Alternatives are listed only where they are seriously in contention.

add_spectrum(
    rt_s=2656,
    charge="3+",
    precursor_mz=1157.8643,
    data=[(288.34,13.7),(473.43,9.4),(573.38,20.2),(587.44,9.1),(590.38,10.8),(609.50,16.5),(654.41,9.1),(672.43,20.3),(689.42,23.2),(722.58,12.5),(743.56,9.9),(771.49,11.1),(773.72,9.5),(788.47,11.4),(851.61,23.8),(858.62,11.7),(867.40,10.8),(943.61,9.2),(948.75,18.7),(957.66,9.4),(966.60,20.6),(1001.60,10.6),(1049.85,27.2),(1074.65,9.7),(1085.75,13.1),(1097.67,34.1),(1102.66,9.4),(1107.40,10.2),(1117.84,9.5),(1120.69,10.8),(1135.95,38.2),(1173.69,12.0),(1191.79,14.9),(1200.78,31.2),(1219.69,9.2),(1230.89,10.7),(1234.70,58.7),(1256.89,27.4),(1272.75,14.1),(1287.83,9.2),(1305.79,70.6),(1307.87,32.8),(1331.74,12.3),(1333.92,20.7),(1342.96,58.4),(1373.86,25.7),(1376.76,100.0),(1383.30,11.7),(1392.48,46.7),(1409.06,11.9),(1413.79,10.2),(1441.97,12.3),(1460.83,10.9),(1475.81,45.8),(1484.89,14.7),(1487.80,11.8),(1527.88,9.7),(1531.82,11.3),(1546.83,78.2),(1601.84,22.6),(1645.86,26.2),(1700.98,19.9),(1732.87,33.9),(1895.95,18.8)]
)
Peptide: TDAMGNVVATLEGDSDYSVAVAAHMDEIGFMVR (0.99)
Mods: none
Elemental formula: C147H231N39O52S3
Calculated monoisotopic mass: 3470.5792 Da
Precursor mass error: -2.4 ppm
Share of listed intensity explained: 70%
Measured neutral mass: 3470.571 Da
Order not shown by the fragments: T1-A3, M4-N6, A9-T10, L11-E12, S15-D16, F30-R33
Ions assigned: 609.50: y5, 722.58: y6, 851.61: y7, 966.60: y8, 1097.67: y9, 1234.70: y10, 1305.79: y11, 1376.76: y12, 1475.81: y13, 1546.83: y14, 1645.86: y15, 1732.87: y16, 867.40: y16²⁺, 1895.95: y17, 948.75: y17²⁺, 1049.85: y19²⁺, 1107.40: y20²⁺, 1135.95: y21²⁺, 1256.89: y23²⁺, 1342.96: y25²⁺, 1392.48: y26²⁺, 1441.97: y27²⁺, 288.34: b3, 590.38: b6, 689.42: b7, 788.47: b8, 1460.83: b29²⁺, 1333.92: y25-H2O²⁺, 1383.30: y26-H2O²⁺, 573.38: b6-NH3, 672.43: b7-NH3, 771.49: b8-NH3, 943.61: b10-NH3

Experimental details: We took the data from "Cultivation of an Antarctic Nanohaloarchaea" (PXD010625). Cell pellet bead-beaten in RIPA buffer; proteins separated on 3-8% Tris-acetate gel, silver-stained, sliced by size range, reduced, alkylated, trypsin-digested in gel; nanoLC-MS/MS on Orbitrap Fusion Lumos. Sample conditions: run type: fraction series; organism: Candidatus Nanohaloarchaeum antarcticus with Halorubrum lacusprofundi (enrichment co-culture); material: cells (whole cell protein extract); extract: SDS-PAGE gel slice, in-gel trypsin digest; fraction: gel slice below 52 kDa. Digestion was done with trypsin. Mass spectrometer: Orbitrap Fusion Lumos. Fragment masses are of low resolution, good to about 0.5 m/z.